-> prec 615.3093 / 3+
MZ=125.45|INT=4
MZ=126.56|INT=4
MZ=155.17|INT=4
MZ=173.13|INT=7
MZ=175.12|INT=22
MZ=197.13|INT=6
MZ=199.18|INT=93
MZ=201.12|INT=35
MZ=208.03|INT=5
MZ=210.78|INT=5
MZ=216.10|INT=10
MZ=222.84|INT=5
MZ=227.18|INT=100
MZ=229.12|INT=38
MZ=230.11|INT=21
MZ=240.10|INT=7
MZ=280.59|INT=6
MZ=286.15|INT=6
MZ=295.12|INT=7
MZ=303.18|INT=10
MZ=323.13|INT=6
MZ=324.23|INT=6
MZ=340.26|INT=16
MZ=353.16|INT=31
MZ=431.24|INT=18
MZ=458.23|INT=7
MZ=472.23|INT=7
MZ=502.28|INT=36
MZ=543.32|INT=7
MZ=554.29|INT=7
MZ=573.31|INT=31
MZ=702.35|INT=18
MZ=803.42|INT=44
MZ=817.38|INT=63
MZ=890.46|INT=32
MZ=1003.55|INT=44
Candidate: VETQLSQQLDEAAQQR, probability 0.99
Formula: C75H126N24O30 | Calculated mass: 1842.9072 Da | Mass error: -0.6 ppm | Explained intensity: 38% | Cleavages seen: 9 of 15 | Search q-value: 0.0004 | Taxon: Synechococcus elongatus | Measured neutral mass: 1842.906 Da
Annotated peaks: 175.12 -> y1; 201.12 -> a2; 229.12 -> b2; 286.15 -> y2-NH3; 303.18 -> y2; 431.24 -> y3; 458.23 -> b4; 502.28 -> y4; 554.29 -> b5-NH3; 573.31 -> y5; 702.35 -> y6; 817.38 -> y7

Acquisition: Species sampled: Synechococcus elongatus PCC 7942 = FACHB-805. The sample: strain: PCC 7942; material: cells; genotype: sucrose export strain (CscB-SPS); extract: streptavidin-enriched biotinylated proteins; comparison: ManS-APEX2 bait versus parent strain without fusion. Proteins were subjected to digestion with trypsin. The spectra were recorded on Q Exactive. Peaks come from MaxQuant's processed lists, in which most multiply charged fragments are given as 1+.